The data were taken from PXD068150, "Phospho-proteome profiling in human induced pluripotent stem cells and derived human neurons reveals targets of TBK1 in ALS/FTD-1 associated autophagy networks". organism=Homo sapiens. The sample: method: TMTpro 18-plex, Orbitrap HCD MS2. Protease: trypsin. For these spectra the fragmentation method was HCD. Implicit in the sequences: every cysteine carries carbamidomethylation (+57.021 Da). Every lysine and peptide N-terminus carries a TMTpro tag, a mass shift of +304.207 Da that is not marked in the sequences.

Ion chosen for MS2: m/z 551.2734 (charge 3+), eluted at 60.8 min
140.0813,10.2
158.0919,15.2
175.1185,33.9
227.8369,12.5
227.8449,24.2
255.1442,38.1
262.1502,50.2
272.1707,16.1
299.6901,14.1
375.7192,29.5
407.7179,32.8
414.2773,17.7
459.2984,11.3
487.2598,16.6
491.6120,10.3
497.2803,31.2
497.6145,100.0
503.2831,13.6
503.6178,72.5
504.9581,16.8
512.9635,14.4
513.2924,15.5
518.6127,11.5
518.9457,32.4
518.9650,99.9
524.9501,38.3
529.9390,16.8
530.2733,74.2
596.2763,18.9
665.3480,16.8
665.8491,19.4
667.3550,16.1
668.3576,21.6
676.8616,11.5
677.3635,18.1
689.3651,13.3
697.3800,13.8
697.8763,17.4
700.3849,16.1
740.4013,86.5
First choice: HRM(+15.99)S(+79.97)PGVAGSPR (confidence 90%)
Mods: oxidation on M3 and phosphorylation on S4
Chemical formula: C59[13C]7H112N21[15N]2O22PS
Precursor mass error: -0.1 ppm
Matched intensity: 26%
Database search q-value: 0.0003
Protein match: Nuclear receptor coactivator 2 (NCOA2, Q15596)
Position in protein: 490-501
Protein's organism: Homo sapiens
Observed mass: 1650.798 Da
Order not shown by the fragments: H1-R2, M3-S4, P5-V7, A8-S10
Identified fragments: y1-NH3 = 158.09, y1 = 175.12, y2-NH3 = 255.14, y2 = 272.17, b2^2+ = 299.69, b4-H3PO4^2+ = 407.72, a1 = 414.28, y5 = 487.26, p-H3PO4^3+ = 518.61, p-CH4SO^3+ = 529.94, y8 = 740.40